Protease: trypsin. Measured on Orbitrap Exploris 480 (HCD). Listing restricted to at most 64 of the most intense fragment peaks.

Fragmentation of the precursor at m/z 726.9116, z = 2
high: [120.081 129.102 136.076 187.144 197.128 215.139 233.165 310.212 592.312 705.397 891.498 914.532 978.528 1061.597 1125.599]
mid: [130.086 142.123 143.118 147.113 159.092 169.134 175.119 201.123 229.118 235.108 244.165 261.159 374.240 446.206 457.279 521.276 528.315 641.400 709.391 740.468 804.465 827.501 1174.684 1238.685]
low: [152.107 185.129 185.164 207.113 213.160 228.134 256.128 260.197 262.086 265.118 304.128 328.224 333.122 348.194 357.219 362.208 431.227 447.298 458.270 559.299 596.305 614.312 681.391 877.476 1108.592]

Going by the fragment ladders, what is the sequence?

Precursor (2+) at m/z 726.9116: neutral mass 1451.809 Da.

Stepping through the y ions from the C-terminus, beginning from water plus a proton (19.018):
y1 147.113: +128.095 = K
y2 260.197: +113.084 = L/I
y3 374.240: +114.043 = N
y4 521.276: +147.036 = M(+15.99)
y5 592.312: +71.036 = A
y6 705.397: +113.085 = L/I
y7 804.465: +99.068 = V
y8 891.498: +87.033 = S
y9 978.528: +87.030 = S
y10 1125.599: +147.071 = F
y11 1238.685: +113.086 = L/I
From the final y ion to the whole peptide (MH+): 214.13 = possibly L/I + T

With a proton (1.007) as the starting point, the b ladder from the N-terminus reads:
b2 215.139: +214.132 = possibly L/I + T
b3 328.224: +113.085 = L/I

From these steps alone: [214.132]LFSSVLAM(+15.99)NLK. Leu and Ile weigh the same, so both are written L.

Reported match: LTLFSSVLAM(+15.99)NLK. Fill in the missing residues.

214.132 = LT (calculated 214.132)
Its calculated mass is 1451.806 Da, and the precursor gives 1451.809.

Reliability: confident
Ion assignments: 120.081 immonium F | 129.102 y1-H2O | 130.086 y1-NH3 | 147.113 y1 | 185.129 int(LA) | 185.164 int(VL-CO) | 187.144 a2 | 197.128 b2-H2O | 207.113 int(FS-CO) | 213.160 int(VL) | 215.139 b2 | 228.134 int(NL) | 233.165 int(LF-CO) | 235.108 int(FS) | 260.197 y2 | 261.159 int(LF) | 262.086 int(M(+15.99)N) | 310.212 b3-H2O | 328.224 b3 | 333.122 int(AM(+15.99)N) | 348.194 int(LFS) | 362.208 int(TLF) | 374.240 y3 | 446.206 int(LAM(+15.99)N) | 457.279 b4-H2O | 521.276 y4 | 528.315 y5-CH4SO | 592.312 y5 | 641.400 y6-CH4SO | 705.397 y6 | 740.468 y7-CH4SO | 804.465 y7 | 827.501 y8-CH4SO | 891.498 y8 | 914.532 b9-H2O | 978.528 y9 | 1061.597 y10-CH4SO | 1125.599 y10 | 1174.684 y11-CH4SO | 1238.685 y11